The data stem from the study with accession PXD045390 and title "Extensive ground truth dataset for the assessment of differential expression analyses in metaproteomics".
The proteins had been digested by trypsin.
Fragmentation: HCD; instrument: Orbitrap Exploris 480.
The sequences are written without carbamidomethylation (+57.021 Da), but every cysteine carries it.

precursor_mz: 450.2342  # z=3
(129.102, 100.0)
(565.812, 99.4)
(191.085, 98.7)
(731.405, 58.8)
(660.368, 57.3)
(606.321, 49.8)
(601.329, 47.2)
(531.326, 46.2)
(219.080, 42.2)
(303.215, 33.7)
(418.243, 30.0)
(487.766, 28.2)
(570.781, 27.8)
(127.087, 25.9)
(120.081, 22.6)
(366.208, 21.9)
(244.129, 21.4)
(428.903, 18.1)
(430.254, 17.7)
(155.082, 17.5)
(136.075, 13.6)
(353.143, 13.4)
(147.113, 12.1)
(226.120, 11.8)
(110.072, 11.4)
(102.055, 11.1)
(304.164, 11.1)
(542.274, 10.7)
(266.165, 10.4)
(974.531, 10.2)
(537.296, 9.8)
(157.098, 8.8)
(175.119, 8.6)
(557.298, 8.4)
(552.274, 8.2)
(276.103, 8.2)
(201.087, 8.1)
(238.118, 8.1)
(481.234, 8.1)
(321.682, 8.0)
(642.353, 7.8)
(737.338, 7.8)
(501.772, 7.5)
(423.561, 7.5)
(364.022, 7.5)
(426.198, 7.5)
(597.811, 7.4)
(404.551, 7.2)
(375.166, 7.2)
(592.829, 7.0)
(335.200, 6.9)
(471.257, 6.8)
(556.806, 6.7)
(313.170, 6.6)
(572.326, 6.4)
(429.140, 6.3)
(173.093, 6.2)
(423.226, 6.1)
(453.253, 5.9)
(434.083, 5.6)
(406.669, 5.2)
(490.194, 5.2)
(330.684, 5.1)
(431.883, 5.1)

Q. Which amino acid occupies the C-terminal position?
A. K = lysine.

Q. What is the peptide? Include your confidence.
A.
#1 M[Oxidation]AGVDKAEIDRK, 0.99

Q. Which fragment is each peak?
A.
147.113	y1
303.215	y2
418.243	y3
531.326	y4
266.165	y4^2
660.368	y5
330.684	y5^2
731.405	y6
366.208	y6^2
430.254	y7^2
974.531	y8
487.766	y8^2
537.296	y9^2
565.812	y10^2
601.329	y11^2
219.080	b2
276.103	b3
375.166	b4
490.194	b5
129.102	y1-H2O
642.353	y5-H2O
321.682	y5-H2O^2
556.806	y10-H2O^2
557.298	y10-NH3^2
592.829	y11-NH3^2
155.082	b2-CH4SO
426.198	b5-CH4SO
191.085	a2
428.903	precursor-CH4SO^3
157.098	int. GV
173.093	int. AE-CO
201.087	int. AE
244.129	int. DK
102.055	imm(E)

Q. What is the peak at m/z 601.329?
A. m/z 601.329 is labelled y11^2, which refers to the last 11 residues (AGVDKAEIDRK), charge 2+.

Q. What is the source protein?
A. ATP-binding component of mannitol ABC transport protein (RL4215, Q1MBH9, Rhizobium johnstonii), residues 102 to 113 (not unique: other genes encoding it, 7).

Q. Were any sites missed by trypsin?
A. 2: after K6 and R11.

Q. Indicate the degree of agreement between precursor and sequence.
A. The deviation from the calculated m/z of 450.2345 is -0.7 ppm.